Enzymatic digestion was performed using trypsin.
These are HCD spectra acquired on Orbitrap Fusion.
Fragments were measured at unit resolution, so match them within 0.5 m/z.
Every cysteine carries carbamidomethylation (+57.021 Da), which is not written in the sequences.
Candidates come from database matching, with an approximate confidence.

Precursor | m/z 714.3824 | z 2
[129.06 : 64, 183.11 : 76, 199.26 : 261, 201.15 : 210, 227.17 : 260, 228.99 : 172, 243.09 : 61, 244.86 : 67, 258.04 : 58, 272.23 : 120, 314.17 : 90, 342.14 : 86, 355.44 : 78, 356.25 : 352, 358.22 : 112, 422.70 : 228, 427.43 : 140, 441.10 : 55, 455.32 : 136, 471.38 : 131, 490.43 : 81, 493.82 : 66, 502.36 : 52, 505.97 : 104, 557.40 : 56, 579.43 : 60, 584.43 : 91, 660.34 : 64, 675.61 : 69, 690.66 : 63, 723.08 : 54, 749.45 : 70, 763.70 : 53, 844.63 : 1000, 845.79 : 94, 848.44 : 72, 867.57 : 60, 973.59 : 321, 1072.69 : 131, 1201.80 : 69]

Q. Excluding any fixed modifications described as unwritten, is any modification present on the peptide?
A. Negative.

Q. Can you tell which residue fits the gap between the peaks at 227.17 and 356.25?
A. Peak-to-peak difference 129.08; matches glutamate (E), residue mass 129.04.

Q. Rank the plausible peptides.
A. ILEVEPGAEAMLR - confident

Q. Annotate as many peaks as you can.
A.
* 199.26 = a_2
* 227.17 = b_2
* 356.25 = b_3
* 422.70 = y_8^2
* 427.43 = a_4
* 455.32 = b_4
* 490.43 = y_4
* 584.43 = b_5
* 690.66 = y_6
* 844.63 = y_8
* 845.79 = y_8 iso1
* 973.59 = y_9
* 1072.69 = y_10
* 1201.80 = y_11

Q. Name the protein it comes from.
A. ABC transporter substrate-binding protein (KEC54_07240, A0A2N9AVN4), residues 394 to 406.

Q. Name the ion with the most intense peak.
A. m/z 844.63 is y_8: the last 8 residues (PGAEAMLR), charge 1+.

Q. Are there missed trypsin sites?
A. None.